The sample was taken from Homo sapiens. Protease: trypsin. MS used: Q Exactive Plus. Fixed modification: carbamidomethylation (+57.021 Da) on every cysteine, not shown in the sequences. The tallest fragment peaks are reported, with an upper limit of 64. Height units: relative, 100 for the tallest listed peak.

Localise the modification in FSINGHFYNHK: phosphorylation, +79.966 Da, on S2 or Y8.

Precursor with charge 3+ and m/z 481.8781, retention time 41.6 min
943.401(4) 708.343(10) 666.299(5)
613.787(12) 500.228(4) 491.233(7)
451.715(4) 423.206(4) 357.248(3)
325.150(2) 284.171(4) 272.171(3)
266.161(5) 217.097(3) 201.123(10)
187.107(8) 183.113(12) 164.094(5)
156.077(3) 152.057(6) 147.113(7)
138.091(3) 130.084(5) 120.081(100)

Placement on S2 fits y6^2 at 423.206, y7^2 at 451.715 and y5 at 708.343; placement on Y8 does not. The position is S2, as in FS[+79.9663]INGHFYNHK.

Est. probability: 99%
Labelled peaks: 120.081 (F immonium); 708.343 (y5); 147.113 (y1); 130.084 (y1-NH3); 266.161 (y2-H2O); 284.171 (y2); 423.206 (y6^2); 451.715 (y7^2); 500.228 (y8-NH3^2); 217.097 (b2-H3PO4)